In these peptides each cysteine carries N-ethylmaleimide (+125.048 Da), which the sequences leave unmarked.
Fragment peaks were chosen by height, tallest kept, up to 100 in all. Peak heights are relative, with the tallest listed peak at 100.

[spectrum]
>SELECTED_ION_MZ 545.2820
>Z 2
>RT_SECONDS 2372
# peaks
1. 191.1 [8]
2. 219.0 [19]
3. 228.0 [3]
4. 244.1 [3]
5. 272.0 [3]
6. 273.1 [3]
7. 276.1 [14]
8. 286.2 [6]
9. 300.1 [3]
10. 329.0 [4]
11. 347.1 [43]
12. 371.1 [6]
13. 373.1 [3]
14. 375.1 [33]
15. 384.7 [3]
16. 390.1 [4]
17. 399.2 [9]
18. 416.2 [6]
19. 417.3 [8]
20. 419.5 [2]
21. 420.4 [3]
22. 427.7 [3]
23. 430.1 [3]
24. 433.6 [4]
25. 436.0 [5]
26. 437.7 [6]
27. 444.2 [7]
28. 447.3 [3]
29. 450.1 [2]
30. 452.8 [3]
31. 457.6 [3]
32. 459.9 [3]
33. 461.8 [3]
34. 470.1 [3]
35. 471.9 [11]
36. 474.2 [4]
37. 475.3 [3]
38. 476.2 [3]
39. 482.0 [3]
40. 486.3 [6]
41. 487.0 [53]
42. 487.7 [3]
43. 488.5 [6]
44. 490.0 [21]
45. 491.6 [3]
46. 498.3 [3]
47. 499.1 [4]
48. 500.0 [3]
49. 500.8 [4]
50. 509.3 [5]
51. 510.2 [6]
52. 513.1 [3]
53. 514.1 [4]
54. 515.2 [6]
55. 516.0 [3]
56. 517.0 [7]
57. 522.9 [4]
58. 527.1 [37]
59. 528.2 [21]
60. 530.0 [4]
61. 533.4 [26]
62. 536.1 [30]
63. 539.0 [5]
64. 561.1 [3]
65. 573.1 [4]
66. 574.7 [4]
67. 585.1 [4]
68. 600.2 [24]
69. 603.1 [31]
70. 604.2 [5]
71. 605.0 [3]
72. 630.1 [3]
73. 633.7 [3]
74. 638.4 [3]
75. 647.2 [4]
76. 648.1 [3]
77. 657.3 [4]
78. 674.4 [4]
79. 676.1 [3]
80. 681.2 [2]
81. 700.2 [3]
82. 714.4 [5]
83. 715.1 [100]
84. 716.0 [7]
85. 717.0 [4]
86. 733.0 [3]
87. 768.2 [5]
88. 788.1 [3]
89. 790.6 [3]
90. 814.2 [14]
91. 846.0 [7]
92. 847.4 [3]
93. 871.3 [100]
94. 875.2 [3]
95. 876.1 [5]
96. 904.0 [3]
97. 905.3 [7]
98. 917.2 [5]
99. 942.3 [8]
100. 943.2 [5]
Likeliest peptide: FAGVDIPNEK
Confidence: 99%
Mods: none
Chemical formula: C49H76N12O16
Calculated mass: 1088.5502 Da
Explained intensity: 52%
Bonds covered: 6 of 9
Ions assigned: 871.3 = y8; 715.1 = y6; 487.0 = y4; 375.1 = b4; 603.1 = b6; 536.1 = p-H2O(2+); 600.2 = y5; 490.0 = b5; 219.0 = b2; 814.2 = b8 or y7; 276.1 = y2 or b3; 471.9 = b5-H2O or y9(2+); 191.1 = a2; 942.3 = y9; 716.0 = y6 iso1; 604.2 = b6 iso1; 390.1 = y3; 700.2 = b7

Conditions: Enzymatic digestion was performed using trypsin. Instrument = Orbitrap Fusion Lumos; fragmentation = CID. Fragment m/z values are accurate only to about 0.5.